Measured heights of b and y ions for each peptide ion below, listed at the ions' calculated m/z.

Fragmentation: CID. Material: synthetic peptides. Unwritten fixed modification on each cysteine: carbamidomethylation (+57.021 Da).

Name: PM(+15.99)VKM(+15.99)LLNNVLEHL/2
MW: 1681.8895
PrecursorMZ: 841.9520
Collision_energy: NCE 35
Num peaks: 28
245.095 5 b2
269.161 10 y2
344.164 5 b3
398.203 7 y3
472.259 10 b4
511.287 10 y4
537.278 2 b9^2
586.812 5 b10^2
610.356 7 y5
619.294 5 b5
643.354 5 b11^2
670.374 7 y11^2
707.875 24 b12^2
719.908 59 y12^2
724.399 12 y6
732.378 10 b6
776.405 100 b13^2
793.426 7 y13^2
951.526 12 y8
959.505 2 b8
1064.610 12 y9
1073.548 5 b9
1172.617 10 b10
1211.645 12 y10
1285.701 7 b11
1339.740 5 y11
1414.743 17 b12
1438.809 10 y12

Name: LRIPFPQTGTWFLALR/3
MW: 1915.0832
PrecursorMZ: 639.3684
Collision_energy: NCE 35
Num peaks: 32
270.192 1 b2
288.203 4 y2
359.240 8 y3
362.729 3 b6^2
383.277 3 b3
403.240 3 y6^2
426.758 17 b7^2
453.763 2 y7^2
472.324 8 y4
477.282 11 b8^2
505.793 4 b9^2
532.798 4 y9^2
556.317 7 b10^2
596.827 2 y10^2
619.393 26 y5
627.398 100 b5
645.354 3 y11^2
649.356 9 b11^2
722.890 10 b12^2
724.450 3 b6
767.414 4 y13^2
779.432 13 b13^2
805.472 10 y6
814.951 13 b14^2
823.956 2 y14^2
852.509 6 b7
871.493 9 b15^2
906.520 4 y7
953.557 2 b8
963.541 7 y8
1010.578 1 b9
1064.589 6 y9

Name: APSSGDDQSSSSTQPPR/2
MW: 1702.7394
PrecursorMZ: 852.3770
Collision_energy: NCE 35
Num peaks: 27
272.172 3 y2
343.161 2 b4
369.224 100 y3
497.283 15 y4
515.210 11 b6
598.331 12 y5
630.237 21 b7
685.363 22 y6
724.816 4 y14^2
758.295 9 b8
768.332 8 y15^2
772.395 22 y7
816.858 40 y16^2
859.427 21 y8
932.359 3 b10
946.459 42 y9
1019.391 3 b11
1074.517 37 y10
1106.423 2 b12
1189.544 29 y11
1207.471 4 b13
1304.571 11 y12
1335.530 61 b14
1361.593 13 y13
1432.582 2 b15
1448.625 12 y14
1535.657 13 y15

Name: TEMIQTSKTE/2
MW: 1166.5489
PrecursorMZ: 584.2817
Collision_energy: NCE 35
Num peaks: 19
231.098 60 b2
249.108 69 y2
362.138 54 b3
377.203 31 y3
460.231 20 b8^2
464.235 37 y4
469.237 14 y8^2
475.222 51 b4
510.755 46 b9^2
533.758 3 y9^2
565.283 66 y5
603.281 23 b5
693.341 80 y6
704.328 23 b6
791.360 31 b7
806.425 43 y7
919.455 100 b8
937.466 74 y8
1020.503 46 b9

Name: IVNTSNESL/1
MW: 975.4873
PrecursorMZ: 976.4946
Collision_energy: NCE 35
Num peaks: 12
327.203 1 b3
348.177 1 y3
428.250 2 b4
462.219 5 y4
515.282 6 b5
549.251 13 y5
629.325 12 b6
650.299 56 y6
758.368 64 b7
764.342 100 y7
845.400 67 b8
863.411 8 y8

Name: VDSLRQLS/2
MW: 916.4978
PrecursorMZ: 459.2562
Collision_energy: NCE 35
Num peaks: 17
215.103 21 b2
219.134 4 y2
286.164 1 b5^2
302.135 3 b3
347.193 4 y3
350.193 7 b6^2
352.208 5 y6^2
406.735 100 b7^2
409.722 8 y7^2
415.219 5 b4
503.294 14 y4
571.320 6 b5
616.378 5 y5
699.378 13 b6
703.410 47 y6
812.462 12 b7
818.437 8 y7

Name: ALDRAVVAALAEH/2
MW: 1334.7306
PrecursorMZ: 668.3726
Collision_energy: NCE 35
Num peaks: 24
285.119 7 y2
356.156 10 y3
398.737 2 b8^2
434.256 8 b9^2
456.257 4 b4
469.241 10 y4
490.798 9 b10^2
518.799 17 y10^2
526.317 2 b11^2
527.294 3 b5
540.278 9 y5
576.312 2 y11^2
611.315 14 y6
626.362 10 b6
632.854 3 y12^2
710.383 7 y7
725.430 15 b7
796.468 15 b8
809.452 2 y8
867.505 32 b9
880.489 3 y9
980.589 37 b10
1051.626 42 b11
1180.668 100 b12

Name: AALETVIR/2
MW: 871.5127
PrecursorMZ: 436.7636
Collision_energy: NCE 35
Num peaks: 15
143.081 13 b2
175.119 11 y1
256.166 19 b3
288.203 18 y2
365.727 100 y6^2
385.208 26 b4
387.271 17 y3
401.245 6 y7^2
486.256 8 b5
488.319 51 y4
585.324 9 b6
617.362 63 y5
698.408 10 b7
730.446 55 y6
801.483 1 y7

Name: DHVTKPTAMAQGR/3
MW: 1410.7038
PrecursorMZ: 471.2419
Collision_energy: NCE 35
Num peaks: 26
175.119 10 y1
180.603 1 y3^2
232.140 3 y2
253.093 56 b2
281.642 4 y5^2
339.682 6 b6^2
352.162 23 b3
360.199 11 y3
390.206 3 b7^2
416.211 30 y8^2
425.725 4 b8^2
431.236 28 y4
453.209 27 b4
480.258 10 y9^2
491.245 3 b9^2
526.763 3 b10^2
530.782 38 y10^2
562.277 23 y5
580.316 100 y11^2
581.304 21 b5
590.793 1 b11^2
619.303 3 b12^2
633.314 18 y6
734.361 6 y7
831.414 31 y8
850.442 1 b8

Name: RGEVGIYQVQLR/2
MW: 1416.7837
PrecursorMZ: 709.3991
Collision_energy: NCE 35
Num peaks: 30
214.130 4 b2
288.203 8 y2
306.677 2 b6^2
343.172 47 b3
388.208 7 b7^2
403.730 2 y6^2
416.262 11 y3
442.241 11 b4
452.238 9 b8^2
488.782 4 y8^2
499.262 14 b5
501.772 17 b9^2
515.330 17 y4
565.801 4 b10^2
602.838 2 y10^2
612.346 92 b6
622.343 6 b11^2
631.349 1 y11^2
643.389 18 y5
775.410 48 b7
806.452 54 y6
903.468 100 b8
919.536 16 y7
976.557 65 y8
1002.537 75 b9
1075.626 98 y9
1130.595 73 b10
1204.668 27 y10
1243.679 71 b11
1261.690 83 y11